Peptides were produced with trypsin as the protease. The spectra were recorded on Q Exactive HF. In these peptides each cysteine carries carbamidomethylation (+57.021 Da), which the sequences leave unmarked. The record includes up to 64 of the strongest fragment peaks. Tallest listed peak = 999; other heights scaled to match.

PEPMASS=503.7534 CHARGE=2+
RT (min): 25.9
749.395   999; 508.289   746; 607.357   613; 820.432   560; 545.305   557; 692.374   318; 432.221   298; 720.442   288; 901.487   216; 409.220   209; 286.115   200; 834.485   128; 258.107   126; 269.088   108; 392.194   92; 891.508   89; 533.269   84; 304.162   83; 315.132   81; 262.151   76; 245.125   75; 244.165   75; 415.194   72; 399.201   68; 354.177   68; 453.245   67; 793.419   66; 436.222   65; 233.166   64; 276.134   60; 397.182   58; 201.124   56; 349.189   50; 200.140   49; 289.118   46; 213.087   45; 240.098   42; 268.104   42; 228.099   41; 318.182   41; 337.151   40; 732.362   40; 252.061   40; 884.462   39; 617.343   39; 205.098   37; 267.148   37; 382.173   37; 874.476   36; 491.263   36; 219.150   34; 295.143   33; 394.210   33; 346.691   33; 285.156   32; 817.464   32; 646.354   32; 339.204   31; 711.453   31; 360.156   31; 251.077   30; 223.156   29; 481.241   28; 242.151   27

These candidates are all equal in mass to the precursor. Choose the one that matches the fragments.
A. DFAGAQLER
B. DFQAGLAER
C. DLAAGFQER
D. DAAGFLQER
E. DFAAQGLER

Final answer: D, DAAGFLQER. Matched b and y fragment ions: 2 for A, 2 for B, 3 for C, 9 for D and 1 for E.

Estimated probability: 99%
Fragment matches: 749.395 y6, 820.432 y7, 545.305 y4, 692.374 y5, 432.221 y3, 258.107 b3, 304.162 y2, 315.132 b4, 415.194 y3-NH3, 276.134 internal AGF, 240.098 b3-H2O, 318.182 internal GFL, 732.362 y6-NH3, 205.098 internal GF, 346.691 y5^2+, 242.151 internal LQ
Further peaks fit a co-eluting peptide: NGNLVVFSR (2+), giving 262.151 y2, 286.115 b3, 399.201 b4, 409.220 y3, 508.289 y4, 607.357 y5, 720.442 y6, 834.485 y7, 891.508 y8